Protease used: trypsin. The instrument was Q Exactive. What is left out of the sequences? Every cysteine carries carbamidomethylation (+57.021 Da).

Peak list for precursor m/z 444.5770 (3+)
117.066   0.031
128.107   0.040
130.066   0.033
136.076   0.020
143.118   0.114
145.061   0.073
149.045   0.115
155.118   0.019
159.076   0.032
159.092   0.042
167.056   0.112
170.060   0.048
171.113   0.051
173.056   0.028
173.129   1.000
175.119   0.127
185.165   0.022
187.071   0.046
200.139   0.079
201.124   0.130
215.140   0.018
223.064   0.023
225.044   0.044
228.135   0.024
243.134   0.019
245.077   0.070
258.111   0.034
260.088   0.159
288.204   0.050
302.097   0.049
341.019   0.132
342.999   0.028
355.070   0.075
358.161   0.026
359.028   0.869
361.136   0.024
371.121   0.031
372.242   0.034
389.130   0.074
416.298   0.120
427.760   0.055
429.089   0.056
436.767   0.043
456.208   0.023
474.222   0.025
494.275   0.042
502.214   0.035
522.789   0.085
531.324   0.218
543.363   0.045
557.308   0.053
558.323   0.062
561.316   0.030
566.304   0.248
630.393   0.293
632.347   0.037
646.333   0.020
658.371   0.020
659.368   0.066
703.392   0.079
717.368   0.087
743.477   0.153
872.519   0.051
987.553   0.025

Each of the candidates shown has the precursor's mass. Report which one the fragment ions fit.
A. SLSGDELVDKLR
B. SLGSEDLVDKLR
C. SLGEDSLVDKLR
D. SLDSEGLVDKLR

(A)

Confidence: 0.99
Interpreted peaks: y1 175.12 | y2 288.20 | y3 416.30 | y4 531.32 | y5 630.39 | y6 743.48 | y6(2+) 372.24 | y7 872.52 | y7(2+) 436.77 | y8 987.55 | y8(2+) 494.28 | y9(2+) 522.79 | y10(2+) 566.30 | b2 201.12 | y3-NH3(2+) 200.14 | y7-H2O(2+) 427.76 | a2 173.13 | int SG-CO 117.07 | int SG 145.06 | int GD 173.06 | int EL-CO 215.14 | int EL 243.13 | int DE 245.08 | int SGD 260.09 | int GDE 302.10 | int DEL 358.16 | int SGDE 389.13